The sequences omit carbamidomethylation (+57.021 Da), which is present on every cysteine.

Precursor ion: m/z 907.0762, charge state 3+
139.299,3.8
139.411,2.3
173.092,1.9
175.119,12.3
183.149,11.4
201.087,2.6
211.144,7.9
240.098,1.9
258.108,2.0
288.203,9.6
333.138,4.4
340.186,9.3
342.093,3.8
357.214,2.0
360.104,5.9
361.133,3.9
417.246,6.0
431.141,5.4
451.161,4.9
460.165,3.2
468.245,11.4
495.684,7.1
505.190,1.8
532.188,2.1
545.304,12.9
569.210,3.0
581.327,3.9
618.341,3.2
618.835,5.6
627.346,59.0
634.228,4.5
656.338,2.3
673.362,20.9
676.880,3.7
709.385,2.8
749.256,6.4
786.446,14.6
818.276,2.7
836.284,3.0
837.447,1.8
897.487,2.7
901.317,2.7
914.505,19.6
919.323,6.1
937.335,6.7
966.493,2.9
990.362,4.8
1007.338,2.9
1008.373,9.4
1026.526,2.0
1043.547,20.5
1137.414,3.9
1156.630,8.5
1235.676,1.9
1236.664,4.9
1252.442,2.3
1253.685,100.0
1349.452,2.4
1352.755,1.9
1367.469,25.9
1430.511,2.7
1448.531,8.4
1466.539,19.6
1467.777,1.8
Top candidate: [Carbamyl]-MWSGEDSTAEDDVPLEQIQQEIR
Confidence in the match: more likely than not
Neutral mass: 2718.207 Da
Ion assignments:
1253.685 y10
627.346 y10^2
1367.469 b12
673.362 y5
1043.547 y8
914.505 y7
1466.539 b13
786.446 y6
545.304 y4
175.119 y1
183.149 int. PL-CO
468.245 int. PLEQ
288.203 y2
1008.373 b9
340.186 int. PLE
1156.630 y9
1448.531 b13-H2O
211.144 int. PL
937.335 b8
749.256 b6
919.323 b8-H2O
417.246 y3
360.104 int. EDD
618.835 y10-NH3^2
431.141 int. AEDD
1236.664 y10-NH3
990.362 b9-H2O
634.228 b5
333.138 a2
1137.414 b10
581.327 int. PLEQI
361.133 b2
342.093 int. EDD-H2O
676.880 y11^2
618.341 y10-H2O^2
836.284 b7
709.385 int. PLEQIQ
897.487 y7-NH3
818.276 b7-H2O
201.087 int. AE
1349.452 b12-H2O
1252.442 b11
656.338 y5-NH3
1026.526 y8-NH3
258.108 int. EQ
1235.676 y10-H2O
1352.755 y11
240.098 int. EQ-H2O
173.092 int. TA
505.190 b4
1467.777 y12

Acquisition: The analysed material came from Caenorhabditis elegans. Recorded for this sample: treatment: BS3 cross-linking; dose: 0.5 mM BS3; extract: in-gel trypsin digest of cross-linked bands. Proteins were proteolysed with trypsin. The instrument used was Orbitrap Ascend.